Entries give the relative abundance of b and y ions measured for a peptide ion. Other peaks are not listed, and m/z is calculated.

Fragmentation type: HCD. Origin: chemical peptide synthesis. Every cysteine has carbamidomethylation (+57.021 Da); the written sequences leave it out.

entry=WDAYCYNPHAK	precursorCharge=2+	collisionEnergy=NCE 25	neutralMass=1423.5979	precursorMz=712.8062
m/z          rel_int      Annotation
147.113      10           y1
218.150      15           y2
302.114      63           b2
355.209      9            y3
373.151      60           b3
452.262      56           y4
526.735      12           y8++
536.214      4            b4
562.253      43           y9++
566.305      22           y5
619.767      17           y10++
696.245      4            b5
729.368      50           y6
889.398      100          y7
973.351      5            b7
1052.462     76           y8
1123.499     87           y9
1207.463     4            b9
1238.526     33           y10
1278.500     5            b10
//

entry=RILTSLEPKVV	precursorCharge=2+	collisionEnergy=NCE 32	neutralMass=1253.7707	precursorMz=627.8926
m/z          rel_int      Annotation
217.155      7            y2
345.250      3            y3
383.277      2            b3
407.245      2            b7++
442.302      19           y4
455.771      2            b8++
484.324      2            b4
519.819      2            b9++
569.353      55           b10++
571.356      5            b5
684.440      12           b6
813.483      100          b7
910.536      1            b8
1038.631     9            b9
//

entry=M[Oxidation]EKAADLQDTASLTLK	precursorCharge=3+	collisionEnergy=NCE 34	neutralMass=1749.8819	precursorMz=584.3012
m/z          rel_int      Annotation
147.113      21           y1
260.197      16           y2
277.085      10           b2
331.644      14           b6++
361.245      31           y3
388.186      13           b7++
405.180      6            b3
452.216      8            b8++
474.329      13           y4
476.217      9            b4
509.729      5            b9++
547.254      18           b5
560.253      2            b10++
561.361      44           y5
632.398      46           y6
662.281      100          b6
733.445      37           y7
775.365      28           b7
848.472      69           y8
903.424      3            b8
976.531      6            y9
1018.451     2            b9
//

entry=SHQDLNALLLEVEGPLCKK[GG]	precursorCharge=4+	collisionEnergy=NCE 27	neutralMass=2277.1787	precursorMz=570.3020
m/z          rel_int      Annotation
225.098      5            b2
261.156      15           y1
348.159      13           b6++
380.213      19           y5++
383.678      46           b7++
389.251      17           y2
408.723      27           y6++
440.220      30           b8++
468.184      9            b4
473.245      12           y7++
496.762      20           b9++
522.779      23           y8++
549.281      29           y3
553.304      8            b10++
581.268      15           b5
587.300      38           y9++
617.825      6            b11++
643.842      64           y10++
662.365      12           y4
695.311      22           b6
700.384      48           y11++
756.926      9            y12++
759.418      40           y5
766.348      100          b7
792.445      10           y13++
816.440      71           y6
879.432      63           b8
945.482      38           y7
992.516      36           b9
1044.551     17           y8
1173.593     9            y9
//

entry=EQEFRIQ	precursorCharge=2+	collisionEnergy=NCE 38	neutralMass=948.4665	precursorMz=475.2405
m/z          rel_int      Annotation
147.076      47           y1
258.108      7            b2
260.160      18           y2
416.262      46           y3
563.330      87           y4
692.373      100          y5
803.405      25           b6
820.431      6            y6
//

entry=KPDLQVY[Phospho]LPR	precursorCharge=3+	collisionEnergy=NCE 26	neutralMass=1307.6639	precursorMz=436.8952
m/z          rel_int      Annotation
136.589      3            y2++
175.119      6            y1
193.132      4            y3++
226.155      6            b2
272.172      49           y2
291.666      9            b5++
341.182      8            b3
364.181      23           y5++
385.256      26           y3
454.266      26           b4
462.715      3            b7++
582.325      48           b5
590.792      1            y9++
628.285      100          y4
681.393      17           b6
727.354      37           y5
924.423      6            b7
//